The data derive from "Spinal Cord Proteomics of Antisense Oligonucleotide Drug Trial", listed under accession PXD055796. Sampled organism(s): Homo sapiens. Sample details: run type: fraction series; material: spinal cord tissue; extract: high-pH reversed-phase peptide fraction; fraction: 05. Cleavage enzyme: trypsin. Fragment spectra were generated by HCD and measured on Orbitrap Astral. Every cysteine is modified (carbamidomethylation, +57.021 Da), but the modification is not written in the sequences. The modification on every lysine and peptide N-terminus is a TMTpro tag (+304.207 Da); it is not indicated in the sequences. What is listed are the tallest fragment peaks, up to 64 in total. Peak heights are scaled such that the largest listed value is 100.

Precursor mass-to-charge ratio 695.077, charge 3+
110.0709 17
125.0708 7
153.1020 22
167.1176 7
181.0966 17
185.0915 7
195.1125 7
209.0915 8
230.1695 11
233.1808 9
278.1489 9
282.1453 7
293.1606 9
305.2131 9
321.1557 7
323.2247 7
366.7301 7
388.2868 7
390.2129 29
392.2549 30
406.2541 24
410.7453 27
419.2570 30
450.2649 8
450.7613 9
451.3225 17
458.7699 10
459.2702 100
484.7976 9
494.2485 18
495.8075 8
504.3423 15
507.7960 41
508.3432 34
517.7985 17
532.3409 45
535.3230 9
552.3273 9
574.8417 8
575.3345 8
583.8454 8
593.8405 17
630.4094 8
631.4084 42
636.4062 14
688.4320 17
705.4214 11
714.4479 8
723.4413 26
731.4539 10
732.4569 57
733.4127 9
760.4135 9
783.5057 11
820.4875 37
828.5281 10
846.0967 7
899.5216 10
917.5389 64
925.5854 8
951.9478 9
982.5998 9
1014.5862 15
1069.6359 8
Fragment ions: no assignments
Top hit: no peptide assigned
Observed mass: 2082.209 Da